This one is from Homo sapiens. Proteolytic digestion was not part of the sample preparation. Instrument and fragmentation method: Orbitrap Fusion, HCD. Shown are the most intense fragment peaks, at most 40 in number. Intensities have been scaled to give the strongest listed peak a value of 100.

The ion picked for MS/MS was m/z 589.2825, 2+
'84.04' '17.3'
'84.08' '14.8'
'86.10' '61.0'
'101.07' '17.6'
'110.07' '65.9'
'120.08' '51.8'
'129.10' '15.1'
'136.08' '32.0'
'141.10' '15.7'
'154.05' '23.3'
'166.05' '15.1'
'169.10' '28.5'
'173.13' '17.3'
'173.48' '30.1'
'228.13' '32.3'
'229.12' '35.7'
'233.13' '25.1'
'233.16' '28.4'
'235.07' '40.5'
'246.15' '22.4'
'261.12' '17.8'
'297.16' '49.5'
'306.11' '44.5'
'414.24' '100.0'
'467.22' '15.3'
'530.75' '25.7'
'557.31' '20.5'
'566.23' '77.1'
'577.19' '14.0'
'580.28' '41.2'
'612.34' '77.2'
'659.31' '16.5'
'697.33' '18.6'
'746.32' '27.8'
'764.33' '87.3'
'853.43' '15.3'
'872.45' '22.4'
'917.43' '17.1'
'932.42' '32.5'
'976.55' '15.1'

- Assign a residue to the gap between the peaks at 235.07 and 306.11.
  A residue mass of 71.04, that of alanine (A), matches the observed gap of 71.04.

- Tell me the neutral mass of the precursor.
  The expression (m/z − 1.00728) × 2 evaluates to 1176.550 Da.

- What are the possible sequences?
  - SM[Oxidation]APYPTPAQV | high, 99%

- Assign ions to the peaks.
  414.24 y4
764.33 b7
612.34 y6
566.23 b5
297.16 internal PAQ
306.11 b3
580.28 parent-H2O++
235.07 b2
229.12 y2-NH3
932.42 b9
228.13 y2-H2O
136.08 immonium Y
169.10 internal AP
746.32 b7-H2O
233.13 internal PY-CO
246.15 y2
872.45 y8
261.12 internal PY
101.07 immonium Q
84.04 immonium Q-NH3
141.10 internal AP-CO

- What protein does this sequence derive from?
  Paired box protein Pax-9 (PAX9, P55771), residues 273 to 283.

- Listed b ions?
  b2, b3, b5, b7 and b9.

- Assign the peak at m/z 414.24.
  At m/z 414.24 the ion is y4, which denotes the last 4 residues (PAQV), charge 1+.

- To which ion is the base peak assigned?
  m/z 414.24 is identified as y4, representing the last 4 residues (PAQV), charge 1+.